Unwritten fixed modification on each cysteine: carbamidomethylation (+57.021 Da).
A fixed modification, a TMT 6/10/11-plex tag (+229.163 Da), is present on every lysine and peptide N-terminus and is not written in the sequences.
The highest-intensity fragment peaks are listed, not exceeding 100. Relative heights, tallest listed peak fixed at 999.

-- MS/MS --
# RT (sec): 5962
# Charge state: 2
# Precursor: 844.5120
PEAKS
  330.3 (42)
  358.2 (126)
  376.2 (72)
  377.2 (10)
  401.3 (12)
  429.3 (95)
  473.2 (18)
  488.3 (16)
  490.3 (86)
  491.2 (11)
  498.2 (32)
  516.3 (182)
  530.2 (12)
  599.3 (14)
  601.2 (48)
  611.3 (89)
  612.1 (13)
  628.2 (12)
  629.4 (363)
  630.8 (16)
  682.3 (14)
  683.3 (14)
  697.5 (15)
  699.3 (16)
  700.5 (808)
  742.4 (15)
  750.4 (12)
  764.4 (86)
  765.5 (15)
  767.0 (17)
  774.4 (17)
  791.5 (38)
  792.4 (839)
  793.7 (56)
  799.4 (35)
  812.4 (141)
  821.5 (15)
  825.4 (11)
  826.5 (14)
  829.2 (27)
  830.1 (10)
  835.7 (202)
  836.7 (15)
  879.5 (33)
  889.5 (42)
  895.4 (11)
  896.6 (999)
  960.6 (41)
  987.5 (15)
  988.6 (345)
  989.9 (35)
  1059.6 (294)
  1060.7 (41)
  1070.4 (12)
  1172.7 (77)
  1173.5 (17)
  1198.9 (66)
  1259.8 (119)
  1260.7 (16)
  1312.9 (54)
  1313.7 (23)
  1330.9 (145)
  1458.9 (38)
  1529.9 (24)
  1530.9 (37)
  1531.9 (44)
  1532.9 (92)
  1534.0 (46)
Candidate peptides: {"QASLYPVPINK": "99%"}
Mods: only the fixed ones | Elemental formula: C73[13C]8H132N16[15N]2O20 | Mass error: +1.2 ppm | Backbone bonds with an ion: 9 of 10 | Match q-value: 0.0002 | Neutral mass: 1687.009 Da | Order taken from the database: P8-I9
Peak identities: a(1) (330.3) | b(1) (358.2) | y(1) (376.2) | y(1) M+1 (377.2) | b(2) (429.3) | y(2) (490.3) | y(2) M+1 (491.2) | b(3)-H2O (498.2) | b(3) (516.3) | a(4) (601.2) | b(4)-H2O (611.3) | b(4)-H2O M+1 (612.1) | b(4) (629.4) | y(4) (700.5) | a(5) (764.4) | b(5) (792.4) | y(5) (799.4) | prec-H2O++ (835.7) | y(6)-NH3 (879.5) | b(6) (889.5) | y(6) (896.6) | a(7) (960.6) | b(7) (988.6) | y(7) (1059.6) | y(7) M+1 (1060.7) | y(8) (1172.7) | y(8) M+1 (1173.5) | y(9) (1259.8) | y(9) M+1 (1260.7) | y(10) (1330.9)

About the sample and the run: organism=Paratrimastix pyriformis. Sample details: material: cells; tmt channels: differential centrifugation subcellular fractions (LOPIT). Digestion protease: trypsin. Tandem mass spectra were obtained on Orbitrap Fusion by means of CID fragmentation. Fragment tolerance: 0.5 m/z.